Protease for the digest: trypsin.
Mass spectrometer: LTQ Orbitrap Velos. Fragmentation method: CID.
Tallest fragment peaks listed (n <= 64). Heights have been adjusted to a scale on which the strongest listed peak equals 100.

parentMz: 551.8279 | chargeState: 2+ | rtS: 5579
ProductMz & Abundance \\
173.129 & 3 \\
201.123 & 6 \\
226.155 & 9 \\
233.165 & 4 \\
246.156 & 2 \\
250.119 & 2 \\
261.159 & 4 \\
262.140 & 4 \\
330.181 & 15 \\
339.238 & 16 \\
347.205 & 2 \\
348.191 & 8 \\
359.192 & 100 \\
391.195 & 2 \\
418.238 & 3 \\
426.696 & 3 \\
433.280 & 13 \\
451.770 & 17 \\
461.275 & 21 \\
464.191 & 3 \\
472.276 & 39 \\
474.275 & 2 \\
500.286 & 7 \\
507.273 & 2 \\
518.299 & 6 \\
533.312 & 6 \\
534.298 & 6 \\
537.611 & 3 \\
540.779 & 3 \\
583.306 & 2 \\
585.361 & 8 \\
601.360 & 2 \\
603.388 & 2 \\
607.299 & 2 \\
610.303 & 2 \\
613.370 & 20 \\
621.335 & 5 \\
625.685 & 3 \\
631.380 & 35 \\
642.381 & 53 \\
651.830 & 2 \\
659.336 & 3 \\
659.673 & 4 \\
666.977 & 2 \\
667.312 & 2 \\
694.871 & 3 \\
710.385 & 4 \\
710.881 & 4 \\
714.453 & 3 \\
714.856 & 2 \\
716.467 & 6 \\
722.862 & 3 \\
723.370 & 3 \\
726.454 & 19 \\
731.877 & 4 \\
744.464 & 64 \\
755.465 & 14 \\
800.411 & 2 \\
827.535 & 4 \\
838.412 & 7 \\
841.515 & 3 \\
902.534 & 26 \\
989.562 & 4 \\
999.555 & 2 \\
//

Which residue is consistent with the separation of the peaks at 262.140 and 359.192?
Gap 97.052: proline (P), residue mass 97.053.

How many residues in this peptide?
The peptide has 10 residues.

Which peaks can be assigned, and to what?
262.140  y2 +KD
359.192  y3 +P
472.276  y4 +L
585.361  y5 +L
642.381  y6 +G
755.465  y7 +L
902.534  y8 +F
451.770  y8²⁺
989.562  y9 +S
201.123  b2 +LS
348.191  b3 +F
461.275  b4 +L
518.299  b5 +G
631.380  b6 +L
744.464  b7 +L
841.515  b8 +P
330.181  b3-H2O
500.286  b5-H2O
613.370  b6-H2O
726.454  b7-H2O
173.129  a2
433.280  a4
603.388  a6
716.467  a7
226.155  internal-PK
233.165  internal-FL-CO
261.159  internal-FL
339.238  internal-LPK

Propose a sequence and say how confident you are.
  LSFLGLLPKD | 0.99

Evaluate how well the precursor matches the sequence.
The computed m/z is 551.8290; the error is therefore -1.9 ppm.

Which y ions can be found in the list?
y2, y3, y4, y5, y6, y7, y8 and y9.

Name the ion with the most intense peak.
The ion y3 accounts for m/z 359.192: the last 3 residues (PKD), charge 1+.